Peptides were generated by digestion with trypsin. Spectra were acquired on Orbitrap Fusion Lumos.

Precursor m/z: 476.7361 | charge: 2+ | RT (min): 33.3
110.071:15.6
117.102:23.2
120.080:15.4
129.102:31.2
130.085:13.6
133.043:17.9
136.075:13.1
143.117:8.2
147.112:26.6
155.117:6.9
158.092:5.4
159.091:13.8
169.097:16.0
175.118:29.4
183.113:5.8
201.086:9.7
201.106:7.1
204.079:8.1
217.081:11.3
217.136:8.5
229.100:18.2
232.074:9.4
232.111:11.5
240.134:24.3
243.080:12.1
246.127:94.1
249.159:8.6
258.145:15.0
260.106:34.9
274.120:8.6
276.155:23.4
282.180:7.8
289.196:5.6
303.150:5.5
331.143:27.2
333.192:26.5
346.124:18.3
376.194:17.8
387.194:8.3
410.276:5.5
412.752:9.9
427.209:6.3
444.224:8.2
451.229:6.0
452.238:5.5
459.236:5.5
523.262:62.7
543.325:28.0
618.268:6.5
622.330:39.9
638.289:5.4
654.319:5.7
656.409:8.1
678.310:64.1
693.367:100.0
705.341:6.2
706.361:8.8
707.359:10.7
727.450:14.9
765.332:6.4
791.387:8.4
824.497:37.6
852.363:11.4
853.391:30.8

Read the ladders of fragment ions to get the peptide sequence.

The precursor at m/z 476.7361 with charge 2+ has a neutral mass of 951.458 Da.

y series, read from the C-terminus, starting from water plus a proton (19.018):
y1 175.118: +156.100 = R
y? 376.194: +201.076 = a gap that may be N + S (this step gives no order)
y? 523.262: +147.068 = F
y? 622.330: +99.068 = V
y? 693.367: +71.037 = A
y? 853.391: +160.024 = C(+57.02)
From: last y ion; to: whole peptide (MH+); difference: 99.07 = V

b series from the N-terminal end, starting value H+ (1.007):
b2 260.106: +259.099 = a gap that may be C(+57.02) + V, or M + Q (this step gives no order)
b3 331.143: +71.037 = A

Reading, N- to C-terminus: VC(+57.02)AVF<gap 201.076>R (unresolved stretches are given as masses).

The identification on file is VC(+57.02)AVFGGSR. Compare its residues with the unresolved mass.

- GGS: calculated 201.075, observed 201.076
Calculated mass 951.460 Da; observed 951.458 Da.

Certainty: secure, 99%
Fragment assignments: 175.12 y1+ | 376.19 y4+ | 523.26 y5+ | 622.33 y6+ | 693.37 y7+ | 853.39 y8+ | 260.11 b2+ | 331.14 b3+ | 158.09 y1-NH3+ | 232.11 a2+ | 303.15 a3+ | 120.08 imm(F) | 133.04 imm(C(cam))